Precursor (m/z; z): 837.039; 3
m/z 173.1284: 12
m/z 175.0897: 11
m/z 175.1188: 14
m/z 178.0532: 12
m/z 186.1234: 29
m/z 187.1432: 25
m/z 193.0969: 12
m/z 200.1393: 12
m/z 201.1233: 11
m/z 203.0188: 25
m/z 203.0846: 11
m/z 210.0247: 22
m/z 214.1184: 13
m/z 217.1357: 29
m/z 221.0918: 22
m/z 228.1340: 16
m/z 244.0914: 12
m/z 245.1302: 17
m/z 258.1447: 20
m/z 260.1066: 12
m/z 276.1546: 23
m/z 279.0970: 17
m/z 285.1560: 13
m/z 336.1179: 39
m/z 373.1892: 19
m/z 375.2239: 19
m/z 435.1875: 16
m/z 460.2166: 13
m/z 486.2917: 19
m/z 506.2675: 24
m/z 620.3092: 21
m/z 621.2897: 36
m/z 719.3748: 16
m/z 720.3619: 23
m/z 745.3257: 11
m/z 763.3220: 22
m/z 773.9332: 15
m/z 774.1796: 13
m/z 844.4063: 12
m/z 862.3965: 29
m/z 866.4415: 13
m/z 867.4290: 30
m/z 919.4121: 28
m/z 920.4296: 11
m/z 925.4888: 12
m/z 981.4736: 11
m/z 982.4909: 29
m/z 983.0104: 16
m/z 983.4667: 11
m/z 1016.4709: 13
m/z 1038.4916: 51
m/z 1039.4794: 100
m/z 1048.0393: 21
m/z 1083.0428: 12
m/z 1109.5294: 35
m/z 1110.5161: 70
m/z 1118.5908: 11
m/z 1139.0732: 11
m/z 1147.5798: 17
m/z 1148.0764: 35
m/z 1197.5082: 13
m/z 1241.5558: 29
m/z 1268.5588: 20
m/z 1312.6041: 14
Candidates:
1) IMQSSSEVGYDAMAGDFVN[Deamidated]MVEK - 45%
2) IMQSSSEVGYDAMAGDFVNMVEK selected as M+1 - 35%
Observed mass: 2508.095 Da
Interpreted peaks for the first candidate: 175.0897 (int(AM-CO)); 193.0969 (int(GY-CO)); 203.0846 (int(AM)); 217.1357 (a(2)); 221.0918 (int(GY)); 244.0914 (int(AGD)); 245.1302 (b(2)); 258.1447 (y(2)-H2O); 260.1066 (int(MQ)); 276.1546 (y(2)); 279.0970 (int(YD)); 336.1179 (int(GYD)); 373.1892 (b(3)); 375.2239 (y(3)); 435.1875 (int(VGYD)); 460.2166 (b(4)); 506.2675 (y(4)); 621.2897 (y(5)); 720.3619 (y(6)); 745.3257 (b(7)-H2O); 763.3220 (b(7)); 862.3965 (b(8)); 867.4290 (y(7)); 919.4121 (b(9)); 1039.4794 (y(9)); 1110.5161 (y(10)); 1197.5082 (b(11)); 1241.5558 (y(11)); 1268.5588 (b(12)); 1312.6041 (y(12))

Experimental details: Organisms in this study: Homo sapiens and Mus musculus. enzyme=trypsin. Spectra from Q Exactive.